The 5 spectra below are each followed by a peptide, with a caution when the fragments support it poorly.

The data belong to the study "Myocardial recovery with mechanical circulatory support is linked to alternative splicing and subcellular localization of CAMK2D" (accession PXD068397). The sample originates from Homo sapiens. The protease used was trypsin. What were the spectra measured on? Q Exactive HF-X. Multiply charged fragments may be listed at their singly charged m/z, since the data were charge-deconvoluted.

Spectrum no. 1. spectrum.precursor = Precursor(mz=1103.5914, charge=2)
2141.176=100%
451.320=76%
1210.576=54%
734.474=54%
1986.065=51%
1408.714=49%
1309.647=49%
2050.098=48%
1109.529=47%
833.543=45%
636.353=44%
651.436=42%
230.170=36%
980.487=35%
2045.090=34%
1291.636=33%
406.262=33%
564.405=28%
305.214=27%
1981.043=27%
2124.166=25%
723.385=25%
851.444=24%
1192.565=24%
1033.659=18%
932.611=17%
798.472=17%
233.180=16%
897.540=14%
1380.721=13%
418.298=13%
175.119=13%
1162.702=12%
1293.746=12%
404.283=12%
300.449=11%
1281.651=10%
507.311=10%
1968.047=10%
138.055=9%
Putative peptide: (+304.21)-TTESQEETVVM(+15.99)SLK(+304.21)
Chance of being right: 99%
Assignments:
mz,ion
305.214,cleaved tag
406.262,b1
451.320,y1
507.311,b2
564.405,y2
636.353,b3
651.436,y3
723.385,b4
734.474,y4-CH4SO
798.472,y4
833.543,y5-CH4SO
851.444,b5
897.540,y5
932.611,y6-CH4SO
980.487,b6
1033.659,y7-CH4SO
1109.529,b7
1162.702,y8-CH4SO
1192.565,b8-H2O
1210.576,b8
1281.651,a9
1291.636,b9-H2O
1309.647,b9
1380.721,a10
1408.714,b10

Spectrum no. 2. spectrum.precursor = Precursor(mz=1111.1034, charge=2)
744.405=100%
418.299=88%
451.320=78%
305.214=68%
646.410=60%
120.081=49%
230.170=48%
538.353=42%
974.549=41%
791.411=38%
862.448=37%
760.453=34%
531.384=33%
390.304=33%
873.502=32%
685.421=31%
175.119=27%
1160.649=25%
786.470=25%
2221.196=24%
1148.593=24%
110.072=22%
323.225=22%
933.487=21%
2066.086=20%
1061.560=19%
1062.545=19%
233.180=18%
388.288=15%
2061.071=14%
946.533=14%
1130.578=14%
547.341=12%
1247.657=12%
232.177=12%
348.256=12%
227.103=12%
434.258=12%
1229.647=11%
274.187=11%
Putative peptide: (+304.21)-LLDNWDSVTSTFSK(+304.21)
Chance of being right: 99%
Assignments:
mz,ion
120.081,immonium F
305.214,cleaved tag
390.304,a1
418.299,b1
451.320,y1
531.384,b2
538.353,y2
646.410,b3
685.421,y3
760.453,b4
786.470,y4
873.502,y5
946.533,b5
974.549,y6
1061.560,b6
1130.578,b7-H2O
1148.593,b7
1160.649,y8
1229.647,b8-H2O
1247.657,b8
2221.196,precursor

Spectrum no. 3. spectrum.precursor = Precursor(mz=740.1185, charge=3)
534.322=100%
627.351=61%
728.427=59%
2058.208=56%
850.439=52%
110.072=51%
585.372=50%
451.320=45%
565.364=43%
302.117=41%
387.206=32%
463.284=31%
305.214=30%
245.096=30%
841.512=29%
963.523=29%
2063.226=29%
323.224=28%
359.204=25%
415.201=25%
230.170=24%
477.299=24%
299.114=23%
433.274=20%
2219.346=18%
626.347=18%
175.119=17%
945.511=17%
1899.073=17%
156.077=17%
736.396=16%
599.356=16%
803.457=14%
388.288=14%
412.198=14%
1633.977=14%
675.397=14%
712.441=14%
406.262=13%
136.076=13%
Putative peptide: (+304.21)-QLEQVIAK(+304.21)DLLPSR
Chance of being right: 90%
Assignments:
mz,ion
175.119,y1
305.214,cleaved tag
359.204,y3
433.274,b1
585.372,y5
675.397,b3
803.457,b4
1633.977,b9

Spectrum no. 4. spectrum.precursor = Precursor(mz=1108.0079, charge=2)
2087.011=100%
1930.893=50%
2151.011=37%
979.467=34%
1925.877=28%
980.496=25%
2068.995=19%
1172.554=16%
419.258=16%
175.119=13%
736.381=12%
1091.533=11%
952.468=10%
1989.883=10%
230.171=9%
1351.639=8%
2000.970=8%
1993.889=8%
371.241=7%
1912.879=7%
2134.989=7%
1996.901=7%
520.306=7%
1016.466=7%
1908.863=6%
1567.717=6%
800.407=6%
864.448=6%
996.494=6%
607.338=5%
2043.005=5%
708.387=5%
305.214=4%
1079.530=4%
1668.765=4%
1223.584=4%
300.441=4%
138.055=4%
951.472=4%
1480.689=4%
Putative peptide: (+304.21)-NTSEQDQPM(+15.99)GGWEM(+15.99)IR
Chance of being right: 90%
Assignments:
mz,ion
175.119,y1
305.214,cleaved tag
371.241,y3-CH4SO
419.258,b1
520.306,b2
607.338,b3
708.387,a4
736.381,b4
800.407,y7-CH4SO
864.448,b5
951.472,a6
979.467,b6
1172.554,y10-CH4SO

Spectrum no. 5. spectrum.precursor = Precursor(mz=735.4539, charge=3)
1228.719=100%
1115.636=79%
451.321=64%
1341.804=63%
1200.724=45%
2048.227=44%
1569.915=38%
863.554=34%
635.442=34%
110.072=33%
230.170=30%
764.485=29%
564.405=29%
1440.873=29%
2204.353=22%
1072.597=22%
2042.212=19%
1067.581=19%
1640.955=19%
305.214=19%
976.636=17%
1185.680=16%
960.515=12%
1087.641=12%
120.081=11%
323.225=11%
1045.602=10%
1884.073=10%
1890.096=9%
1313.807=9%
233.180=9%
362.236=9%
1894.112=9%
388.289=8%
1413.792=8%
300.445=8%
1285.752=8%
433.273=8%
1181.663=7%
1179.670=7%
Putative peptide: (+304.21)-QFIQGPPEVIRALK(+304.21)
Chance of being right: 45%
Assignments:
mz,ion
120.081,immonium F
305.214,cleaved tag
433.273,b1
451.321,y1
564.405,y2
635.442,y3
1072.597,b7
1413.792,b10
1569.915,b11
1640.955,b12
2204.353,precursor